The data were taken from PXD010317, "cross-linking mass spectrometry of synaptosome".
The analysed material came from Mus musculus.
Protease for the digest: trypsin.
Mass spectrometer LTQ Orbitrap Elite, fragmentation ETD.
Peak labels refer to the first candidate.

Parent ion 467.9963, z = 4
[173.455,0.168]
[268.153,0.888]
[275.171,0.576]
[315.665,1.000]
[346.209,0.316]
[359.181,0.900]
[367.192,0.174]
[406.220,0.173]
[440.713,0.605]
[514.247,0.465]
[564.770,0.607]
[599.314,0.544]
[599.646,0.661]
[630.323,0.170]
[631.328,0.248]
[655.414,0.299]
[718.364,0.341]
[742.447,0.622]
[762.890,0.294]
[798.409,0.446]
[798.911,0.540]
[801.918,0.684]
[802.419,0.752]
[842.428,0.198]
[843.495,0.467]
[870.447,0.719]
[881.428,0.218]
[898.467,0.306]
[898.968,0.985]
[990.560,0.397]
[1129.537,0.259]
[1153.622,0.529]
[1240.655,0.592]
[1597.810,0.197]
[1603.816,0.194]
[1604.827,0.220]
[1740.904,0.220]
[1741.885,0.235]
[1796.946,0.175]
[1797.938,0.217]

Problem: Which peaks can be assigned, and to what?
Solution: 315.665 = z5 2+, 359.181 = z6 2+, 268.153 = z2, 802.419 = c15 2+ M+1, 870.447 = c16 2+, 801.918 = c15 2+, 599.646 = z16 3+ M+1, 742.447 = c8, 564.770 = z9 2+, 440.713 = z7 2+, 1240.655 = c12, 275.171 = c3, 599.314 = z16 3+, 798.911 = z14 2+ M+1, 1153.622 = c11, 843.495 = c9, 514.247 = z8 2+, 798.409 = z14 2+, 990.560 = c10, 718.364 = z6+H, 346.209 = c4, 898.467 = z16 2+, 655.414 = c7, 762.890 = z13 2+, 1129.537 = z9+H, 631.328 = z5+H, 881.428 = z7+H, 406.220 = z3+H, 630.323 = z5

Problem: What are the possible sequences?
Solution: GLSAIPVSTFYSQPHHK - confident

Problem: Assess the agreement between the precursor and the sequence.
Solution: The calculated m/z comes out at 467.9968, for an error of -1.1 ppm.